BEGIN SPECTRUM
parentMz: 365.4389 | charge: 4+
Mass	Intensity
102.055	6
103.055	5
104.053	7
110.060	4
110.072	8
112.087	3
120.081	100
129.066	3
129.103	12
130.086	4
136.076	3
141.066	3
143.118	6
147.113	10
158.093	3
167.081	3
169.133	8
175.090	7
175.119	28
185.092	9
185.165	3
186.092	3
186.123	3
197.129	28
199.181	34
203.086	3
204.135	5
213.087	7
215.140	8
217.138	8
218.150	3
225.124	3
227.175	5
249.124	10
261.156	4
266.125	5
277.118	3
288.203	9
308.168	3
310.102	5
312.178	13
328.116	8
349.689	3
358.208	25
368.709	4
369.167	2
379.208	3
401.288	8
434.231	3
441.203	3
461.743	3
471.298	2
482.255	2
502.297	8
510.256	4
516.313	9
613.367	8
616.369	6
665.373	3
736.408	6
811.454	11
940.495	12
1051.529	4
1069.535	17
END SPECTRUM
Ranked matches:
1. ELFEELRTEHR | very high
Modified residues: none
Formula: C63H99N19O21
Precursor mass error: +0.1 ppm
Residues the ladder does not order: E1-F3, R7-E9
Identified fragments:
102.055 → a1
110.072 → Imm-H
112.087 → Imm-R-NH3
120.081 → Imm-F
158.093 → y1-NH3
175.119 → y1
215.140 → a2
225.124 → b2-H2O
312.178 → y2
349.689 → y5++
461.743 → y7-H2O++
811.454 → y6
940.495 → y7
1051.529 → y8-H2O
1069.535 → y8

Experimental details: The sample originates from Bacillus subtilis subsp. subtilis str. 168. Recorded for this sample: strain: 168. Protease used: trypsin. Spectrometer: Q Exactive.